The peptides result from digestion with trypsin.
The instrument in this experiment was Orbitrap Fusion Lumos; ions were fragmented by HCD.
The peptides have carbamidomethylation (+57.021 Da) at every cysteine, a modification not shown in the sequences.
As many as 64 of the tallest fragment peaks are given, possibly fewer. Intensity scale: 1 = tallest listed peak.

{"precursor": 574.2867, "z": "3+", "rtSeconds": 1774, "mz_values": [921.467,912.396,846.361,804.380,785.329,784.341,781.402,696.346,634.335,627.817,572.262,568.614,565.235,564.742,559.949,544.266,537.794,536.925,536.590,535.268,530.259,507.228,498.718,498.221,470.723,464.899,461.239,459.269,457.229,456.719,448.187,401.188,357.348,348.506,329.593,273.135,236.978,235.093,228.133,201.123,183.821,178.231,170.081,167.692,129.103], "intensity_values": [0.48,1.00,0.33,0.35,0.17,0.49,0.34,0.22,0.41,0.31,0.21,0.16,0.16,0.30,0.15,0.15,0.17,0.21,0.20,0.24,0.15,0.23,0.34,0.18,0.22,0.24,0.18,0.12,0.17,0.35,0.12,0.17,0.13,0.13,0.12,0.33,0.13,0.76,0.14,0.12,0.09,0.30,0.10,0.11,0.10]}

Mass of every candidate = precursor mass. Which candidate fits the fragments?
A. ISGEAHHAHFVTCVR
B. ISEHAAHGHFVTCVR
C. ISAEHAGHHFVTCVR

ISEHAAHGHFVTCVR, option B. Matches among the b and y ions: 7 for A, 9 for B and 7 for C.

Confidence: 0.99
Identified fragments:
m/z 201.123: b2
m/z 470.723: b9^2
m/z 535.268: y4
m/z 536.590: y14^3
m/z 536.925: y14^3 M+1
m/z 544.266: b10^2
m/z 568.614: p-NH3^3
m/z 627.817: y11^2
m/z 634.335: y5
m/z 696.346: y12^2
m/z 781.402: y6
m/z 804.380: y14^2